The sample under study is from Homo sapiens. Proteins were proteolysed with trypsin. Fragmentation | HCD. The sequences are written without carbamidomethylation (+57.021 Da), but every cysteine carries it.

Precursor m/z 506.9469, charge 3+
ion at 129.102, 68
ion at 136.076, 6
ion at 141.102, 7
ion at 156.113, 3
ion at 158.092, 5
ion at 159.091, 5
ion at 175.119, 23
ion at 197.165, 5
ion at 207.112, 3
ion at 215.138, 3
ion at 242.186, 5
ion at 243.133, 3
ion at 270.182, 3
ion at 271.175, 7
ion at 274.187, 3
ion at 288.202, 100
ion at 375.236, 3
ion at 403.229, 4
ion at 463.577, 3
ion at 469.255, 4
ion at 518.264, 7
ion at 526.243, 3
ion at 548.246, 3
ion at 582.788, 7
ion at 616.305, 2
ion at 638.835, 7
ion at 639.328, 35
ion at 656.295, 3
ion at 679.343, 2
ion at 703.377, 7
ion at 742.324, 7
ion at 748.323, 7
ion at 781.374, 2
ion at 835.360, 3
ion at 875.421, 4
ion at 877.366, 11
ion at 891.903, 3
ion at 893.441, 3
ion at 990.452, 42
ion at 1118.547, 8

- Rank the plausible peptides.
  IKLEAERFEN(deam)LR
Conf.: 0.99

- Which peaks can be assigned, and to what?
  - 288.202: y2+
- 639.328: y10++
- 175.119: y1+
- 518.264: y8++
- 582.788: y9++
- 703.377: y11++
- 271.175: y2-NH3+
- 158.092: y1-NH3+
- 242.186: b2+
- 403.229: y3+
- 469.255: y11+++
- 215.138: int(LE-CO)
- 548.246: int(RFEN(deam))
- 243.133: int(LE)
- 679.343: y5+